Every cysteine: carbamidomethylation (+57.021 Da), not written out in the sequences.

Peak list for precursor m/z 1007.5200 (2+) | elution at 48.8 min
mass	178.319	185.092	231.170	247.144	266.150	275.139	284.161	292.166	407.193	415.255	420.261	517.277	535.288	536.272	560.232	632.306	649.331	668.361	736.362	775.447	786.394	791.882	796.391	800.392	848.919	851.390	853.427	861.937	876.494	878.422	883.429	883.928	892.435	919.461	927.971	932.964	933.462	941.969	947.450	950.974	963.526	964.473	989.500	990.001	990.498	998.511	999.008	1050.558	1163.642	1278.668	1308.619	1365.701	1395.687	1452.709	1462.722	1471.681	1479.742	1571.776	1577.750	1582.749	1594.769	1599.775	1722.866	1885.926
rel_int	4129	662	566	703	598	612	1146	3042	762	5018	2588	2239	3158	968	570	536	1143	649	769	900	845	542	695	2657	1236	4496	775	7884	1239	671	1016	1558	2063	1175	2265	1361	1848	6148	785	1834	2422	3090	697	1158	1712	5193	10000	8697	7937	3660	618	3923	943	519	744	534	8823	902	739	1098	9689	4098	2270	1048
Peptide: KYKN(deam)NSDISSTRGFPSVL, almost certain
PTMs: deamidation on N4 | Calculated mass: 2013.0167 Da | Matched intensity: 87% | Protein: Immunoglobulin heavy constant mu (IGHM, P01871) | Position in protein: 43-60 | Measured neutral mass: 2013.025 Da | Order taken from the database: none
Explained peaks:
185.092 internal-PS
231.170 y2
266.150 internal-PSV-H2O
275.139 b2-NH3
284.161 internal-PSV
292.166 b2
407.193 internal-YKN(deam)
415.255 y4
420.261 b3
517.277 b4-H2O
535.288 b4
632.306 b5-NH3
649.331 b5
736.362 b6
775.447 y7
791.882 b14-NH3 2+
800.392 b14 2+
848.919 b15 2+
851.390 b7
853.427 y16-NH3 2+
861.937 y16 2+
876.494 y8
883.429 b16-H2O 2+
883.928 b16-NH3 2+
892.435 b16 2+
932.964 b17-H2O 2+
933.462 b17-NH3 2+
941.969 b17 2+
947.450 b8-NH3
963.526 y9
964.473 b8
998.511 precursor-H2O 2+
999.008 precursor-NH3 2+
1050.558 y10
1163.642 y11
1278.668 y12
1365.701 y13
1395.687 b12
1452.709 b13
1462.722 y14-NH3
1479.742 y14
1571.776 a14
1577.750 y15-NH3
1582.749 b14-NH3
1594.769 y15
1599.775 b14
1722.866 y16
1885.926 y17

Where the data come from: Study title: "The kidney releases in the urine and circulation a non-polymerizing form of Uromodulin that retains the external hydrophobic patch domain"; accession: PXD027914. Biological source: Homo sapiens. Sample conditions: method: Orbitrap Fusion Lumos, chymotrypsin digest, EThcD. Digestion of the proteins employed chymotrypsin. MS/MS fragmentation: HCD.